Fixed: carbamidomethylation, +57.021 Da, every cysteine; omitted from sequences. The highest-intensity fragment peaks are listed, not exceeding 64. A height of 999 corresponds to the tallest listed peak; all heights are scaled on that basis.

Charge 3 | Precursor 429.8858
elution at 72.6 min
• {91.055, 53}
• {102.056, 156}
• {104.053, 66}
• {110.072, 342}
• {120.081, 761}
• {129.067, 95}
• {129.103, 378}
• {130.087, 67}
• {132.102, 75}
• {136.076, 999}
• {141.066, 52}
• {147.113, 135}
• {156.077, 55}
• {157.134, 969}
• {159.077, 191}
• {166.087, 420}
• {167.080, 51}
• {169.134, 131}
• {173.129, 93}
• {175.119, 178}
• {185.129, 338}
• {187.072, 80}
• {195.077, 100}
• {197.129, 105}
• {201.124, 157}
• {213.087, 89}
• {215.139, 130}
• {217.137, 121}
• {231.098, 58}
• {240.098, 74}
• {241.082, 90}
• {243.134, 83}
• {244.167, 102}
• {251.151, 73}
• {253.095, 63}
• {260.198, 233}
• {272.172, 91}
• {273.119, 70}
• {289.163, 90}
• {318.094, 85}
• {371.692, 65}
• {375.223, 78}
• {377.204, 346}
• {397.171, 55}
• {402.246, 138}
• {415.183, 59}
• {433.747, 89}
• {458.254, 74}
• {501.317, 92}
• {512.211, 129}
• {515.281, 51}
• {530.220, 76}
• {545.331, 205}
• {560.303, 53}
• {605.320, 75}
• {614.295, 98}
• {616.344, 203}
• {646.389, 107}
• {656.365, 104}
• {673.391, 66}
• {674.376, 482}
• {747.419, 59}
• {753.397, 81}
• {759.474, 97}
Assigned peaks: 175.119 = y1 +R | 289.163 = y2 +N | 402.246 = y3 +L | 501.317 = y4 +V | 616.344 = y5 +D | 753.397 = y6 +H | 377.204 = y6++ | 433.747 = y7++ +L | 515.281 = y8++ +Y | 241.082 = b2-H2O | 102.056 = a1 | 231.098 = a2 | 110.072 = immonium H | 136.076 = immonium Y
Candidate: EEYLHDVLNR (confidence 99%)
Molecular formula: C56H86N16O19 | Monoisotopic mass: 1286.6255 Da | Precursor error: +7.8 ppm | Bond coverage: 8 of 9 | Protein: Pyruvate kinase (NEMVEDRAFT_v1g157664, A7RER9) | Position in protein: 8-17 | Organism: Nematostella vectensis | Precursor neutral mass: 1286.636 Da

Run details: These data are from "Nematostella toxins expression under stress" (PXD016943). Derived from Nematostella vectensis. The sample: material: whole polyps (3 females pooled); strain: North Carolina population; treatment: control (20 °C, normal conditions). Proteolytic enzyme: trypsin. Note that the data were acquired on Q Exactive with HCD fragmentation.